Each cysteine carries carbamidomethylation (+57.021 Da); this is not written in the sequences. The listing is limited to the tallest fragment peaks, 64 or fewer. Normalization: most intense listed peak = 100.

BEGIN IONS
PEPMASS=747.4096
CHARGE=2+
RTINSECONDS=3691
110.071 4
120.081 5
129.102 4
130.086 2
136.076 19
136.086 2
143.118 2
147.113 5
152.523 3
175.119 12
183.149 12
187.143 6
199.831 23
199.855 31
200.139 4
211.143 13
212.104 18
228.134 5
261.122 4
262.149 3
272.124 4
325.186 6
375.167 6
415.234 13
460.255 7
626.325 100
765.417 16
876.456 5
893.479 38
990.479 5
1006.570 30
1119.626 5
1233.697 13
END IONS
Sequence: YPNIIQYNIISR (confidence 99%)
Elemental formula: C69H108N18O19; Calculated mass: 1492.8038 Da; Error: +0.6 ppm; Matched intensity: 36%; Organism: Apis mellifera
Annotated peaks:
ion	m/z
imm Y	136.076
y1	175.119
b2	261.122
y2	262.149
int(PNI)	325.186
b3	375.167
y6	765.417
y7-NH3	876.456
y7	893.479
y8	1006.570
y10	1233.697

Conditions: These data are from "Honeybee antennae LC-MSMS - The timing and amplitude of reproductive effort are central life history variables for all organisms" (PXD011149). The material is from Apis mellifera. enzyme=trypsin. Instrument used: Q Exactive.